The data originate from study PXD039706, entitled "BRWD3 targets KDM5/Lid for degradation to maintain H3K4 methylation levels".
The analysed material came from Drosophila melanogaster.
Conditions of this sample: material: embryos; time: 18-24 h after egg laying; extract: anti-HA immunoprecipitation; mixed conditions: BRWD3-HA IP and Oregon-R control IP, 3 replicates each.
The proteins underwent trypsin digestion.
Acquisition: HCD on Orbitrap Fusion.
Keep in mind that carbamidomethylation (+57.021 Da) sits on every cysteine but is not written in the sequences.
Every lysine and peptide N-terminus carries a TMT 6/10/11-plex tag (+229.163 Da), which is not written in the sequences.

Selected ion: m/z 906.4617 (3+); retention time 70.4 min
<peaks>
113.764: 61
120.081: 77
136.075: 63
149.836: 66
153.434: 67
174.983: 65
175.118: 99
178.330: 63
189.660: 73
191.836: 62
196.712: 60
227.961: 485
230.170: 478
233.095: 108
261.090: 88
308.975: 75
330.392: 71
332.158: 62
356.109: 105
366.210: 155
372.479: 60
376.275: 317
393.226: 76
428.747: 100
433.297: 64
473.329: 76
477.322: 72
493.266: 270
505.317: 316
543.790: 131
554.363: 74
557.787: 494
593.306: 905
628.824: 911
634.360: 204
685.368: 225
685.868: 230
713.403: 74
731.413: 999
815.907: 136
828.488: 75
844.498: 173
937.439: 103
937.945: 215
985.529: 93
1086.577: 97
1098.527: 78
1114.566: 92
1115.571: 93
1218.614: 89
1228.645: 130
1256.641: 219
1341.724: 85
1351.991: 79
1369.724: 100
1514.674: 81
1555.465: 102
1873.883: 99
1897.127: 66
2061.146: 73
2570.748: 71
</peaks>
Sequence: RAQEAAEEAALMEEDLPEEK - very high, 99%
Backbone bonds with an ion: 12 of 19; Taxon: Drosophila melanogaster; Measured neutral mass: 2716.363 Da; Residues the ladder does not order: R1-A5, M12-D15
Labelled peaks: 731.413 [y4], 628.824 [b10²⁺], 593.306 [b9²⁺], 557.787 [b8²⁺], 230.170 [whole tag], 376.275 [y1], 505.317 [y2], 493.266 [b7²⁺], 685.868 [b11²⁺ isotope], 685.368 [b11²⁺], 1256.641 [b10], 937.945 [b15²⁺ isotope], 634.360 [y3], 844.498 [y5], 366.210 [y4²⁺], 1228.645 [a10], 233.095 [ME-CO internal], 937.439 [b15²⁺], 1369.724 [b11], 428.747 [b6²⁺], 1873.883 [b15], 1086.577 [a8], 985.529 [b7], 1115.571 [b8 isotope], 1114.566 [b8], 261.090 [ME internal], 1341.724 [a11], 1098.527 [b18-NH3²⁺], 393.226 [b5²⁺], 713.403 [y4-H2O]